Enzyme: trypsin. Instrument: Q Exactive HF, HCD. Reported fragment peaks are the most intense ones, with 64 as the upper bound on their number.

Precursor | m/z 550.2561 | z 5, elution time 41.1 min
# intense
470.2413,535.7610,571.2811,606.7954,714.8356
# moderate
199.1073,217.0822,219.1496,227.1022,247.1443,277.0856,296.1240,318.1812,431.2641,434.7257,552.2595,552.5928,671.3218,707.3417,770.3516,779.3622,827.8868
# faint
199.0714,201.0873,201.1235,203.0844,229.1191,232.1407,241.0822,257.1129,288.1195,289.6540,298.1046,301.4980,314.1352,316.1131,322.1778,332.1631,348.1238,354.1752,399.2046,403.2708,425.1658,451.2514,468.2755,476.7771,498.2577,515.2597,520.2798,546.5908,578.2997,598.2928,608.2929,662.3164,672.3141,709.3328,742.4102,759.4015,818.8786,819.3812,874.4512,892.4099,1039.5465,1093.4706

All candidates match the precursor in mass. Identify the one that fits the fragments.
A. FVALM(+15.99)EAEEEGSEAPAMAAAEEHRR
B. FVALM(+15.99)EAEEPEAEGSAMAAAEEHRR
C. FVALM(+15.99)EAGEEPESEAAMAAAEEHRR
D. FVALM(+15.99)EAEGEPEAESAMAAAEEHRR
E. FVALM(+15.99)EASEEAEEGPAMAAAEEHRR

C = FVALM(+15.99)EAGEEPESEAAMAAAEEHRR. The number of matched b and y ions is 11 for A, 11 for B, 19 for C, 17 for D and 11 for E.

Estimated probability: 99%
Fragment assignments: 199.07 [ES-H2O internal]; 199.11 [EP-CO internal]; 201.09 [EA internal]; 203.08 [AM internal]; 217.08 [ES internal]; 219.15 [a2]; 227.10 [EP internal]; 247.14 [b2]; 277.09 [M(+15.99)E internal]; 288.12 [SEA internal]; 296.12 [PES-H2O internal]; 298.10 [GEE-H2O internal]; 314.14 [PES internal]; 316.11 [GEE internal]; 318.18 [b3]; 332.16 [ALM(+15.99) internal]; 348.12 [M(+15.99)EA internal]; 399.20 [y6 2+]; 403.27 [a4]; 431.26 [b4]; 434.73 [y7 2+]; 451.25 [y3-NH3]; 468.28 [y3]; 470.24 [y8 2+]; 535.76 [y9 2+]; 552.26 [y15 3+]; 552.59 [y15 3+ 13C]; 571.28 [y10 2+]; 578.30 [b5]; 598.29 [y11-NH3 2+]; 606.80 [y11 2+]; 662.32 [y12-H2O 2+]; 671.32 [y12 2+]; 707.34 [b6]; 709.33 [y5-NH3]; 714.84 [y13 2+]; 770.35 [y14-H2O 2+]; 779.36 [y14 2+]; 818.88 [y15-H2O 2+]; 819.38 [y15-NH3 2+]; 827.89 [y15 2+]; 892.41 [y16 2+]; 1093.47 [b10]